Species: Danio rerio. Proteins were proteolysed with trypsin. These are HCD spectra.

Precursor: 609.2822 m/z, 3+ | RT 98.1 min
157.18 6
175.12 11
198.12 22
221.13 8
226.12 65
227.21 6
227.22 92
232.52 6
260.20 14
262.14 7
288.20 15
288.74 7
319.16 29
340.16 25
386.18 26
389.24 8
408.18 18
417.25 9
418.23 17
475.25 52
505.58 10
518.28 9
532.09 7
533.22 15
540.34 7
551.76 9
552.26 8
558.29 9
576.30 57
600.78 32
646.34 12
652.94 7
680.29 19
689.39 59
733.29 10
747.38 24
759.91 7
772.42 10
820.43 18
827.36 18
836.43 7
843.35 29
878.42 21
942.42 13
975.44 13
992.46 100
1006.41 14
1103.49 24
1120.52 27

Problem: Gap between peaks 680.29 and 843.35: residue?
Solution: The match is tyrosine (Y): gap 163.06, residue mass 163.06.

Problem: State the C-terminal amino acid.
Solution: Lysine (K)

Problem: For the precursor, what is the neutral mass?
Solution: The m/z less the proton mass (1.00728), all multiplied by 3, is 1824.825 Da.

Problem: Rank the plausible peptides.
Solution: {"TFHM[Oxidation]FYYMLTGVGDK": 0.99}

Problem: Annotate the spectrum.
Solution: 221.13 -> a2 | 262.14 -> y2 | 319.16 -> y3 | 386.18 -> b3 | 418.23 -> y4 | 475.25 -> y5 | 533.22 -> b4 | 558.29 -> y6-H2O | 576.30 -> y6 | 680.29 -> b5 | 689.39 -> y7 | 820.43 -> y8 | 843.35 -> b6 | 942.42 -> b7-CH4SO | 1006.41 -> b7